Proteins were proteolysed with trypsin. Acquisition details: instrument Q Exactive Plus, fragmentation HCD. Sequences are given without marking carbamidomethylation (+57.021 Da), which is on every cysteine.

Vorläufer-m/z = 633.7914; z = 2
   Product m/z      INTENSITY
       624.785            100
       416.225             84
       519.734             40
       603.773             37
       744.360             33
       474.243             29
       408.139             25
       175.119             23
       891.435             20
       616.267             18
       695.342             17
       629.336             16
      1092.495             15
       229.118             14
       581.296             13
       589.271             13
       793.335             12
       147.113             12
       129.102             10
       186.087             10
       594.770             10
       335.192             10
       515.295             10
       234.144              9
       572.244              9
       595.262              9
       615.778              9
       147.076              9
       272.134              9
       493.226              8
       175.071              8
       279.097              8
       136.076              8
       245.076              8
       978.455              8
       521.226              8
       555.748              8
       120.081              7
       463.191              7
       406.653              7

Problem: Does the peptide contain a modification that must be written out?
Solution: No, none.

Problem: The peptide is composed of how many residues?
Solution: 13 amino acid residues.

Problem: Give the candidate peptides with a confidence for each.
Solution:
1. SSGGSFDNVPSGR (prob. 0.99)

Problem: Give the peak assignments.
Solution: imm F (120.081), a(2)+ (147.076), b(2)+ (175.071), y(1)+ (175.119), y(4)+ (416.225), y(5)+ (515.295), precursor-H2O++ (624.785), y(6)+ (629.336), y(7)+ (744.360), y(8)+ (891.435), y(9)+ (978.455), y(11)+ (1092.495)